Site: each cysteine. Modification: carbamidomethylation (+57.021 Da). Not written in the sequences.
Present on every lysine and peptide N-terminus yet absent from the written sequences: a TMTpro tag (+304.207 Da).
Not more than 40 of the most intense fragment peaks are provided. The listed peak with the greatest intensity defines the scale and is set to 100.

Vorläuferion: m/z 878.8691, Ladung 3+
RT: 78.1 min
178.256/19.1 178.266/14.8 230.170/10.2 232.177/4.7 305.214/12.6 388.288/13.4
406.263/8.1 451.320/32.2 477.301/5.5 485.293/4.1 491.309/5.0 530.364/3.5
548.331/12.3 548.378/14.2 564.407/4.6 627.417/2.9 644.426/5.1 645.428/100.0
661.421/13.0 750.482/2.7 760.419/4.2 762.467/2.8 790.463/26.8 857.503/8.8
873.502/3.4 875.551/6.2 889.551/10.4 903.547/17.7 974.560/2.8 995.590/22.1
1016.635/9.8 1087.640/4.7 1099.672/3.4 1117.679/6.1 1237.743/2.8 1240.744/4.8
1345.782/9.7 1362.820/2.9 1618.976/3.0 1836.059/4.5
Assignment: TAAIEIITLDKPDPPK, confident, 99%
Modified residues: only the fixed ones
Chemical formula: C102[13C]21H207N21[15N]6O34
Bonds covered: 13 of 15
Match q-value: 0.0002
Neutral mass: 2633.585 Da
Annotated peaks: 305.214 (intact tag), 406.263 (b(1)+), 451.320 (y(1)+), 477.301 (b(2)+), 530.364 (y(2)-H2O+), 548.331 (b(3)+), 548.378 (y(2)+), 627.417 (y(3)-H2O+), 645.428 (y(3)+), 661.421 (b(4)+), 760.419 (int. DKPD), 762.467 (a(5)+), 790.463 (b(5)+), 857.503 (y(5)+), 875.551 (a(6)+), 889.551 (b(11)++), 903.547 (b(6)+), 995.590 (b(13)++), 1016.635 (b(7)+), 1099.672 (b(8)-H2O+), 1117.679 (b(8)+), 1345.782 (b(10)+), 1618.976 (y(9)+)

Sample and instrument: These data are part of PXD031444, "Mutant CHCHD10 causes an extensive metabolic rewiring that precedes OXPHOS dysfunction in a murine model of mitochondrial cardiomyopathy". The sample derives from Mus musculus. The sample: material: heart. Protease used: trypsin. Tandem mass spectra were obtained on Orbitrap Fusion Lumos by means of HCD fragmentation.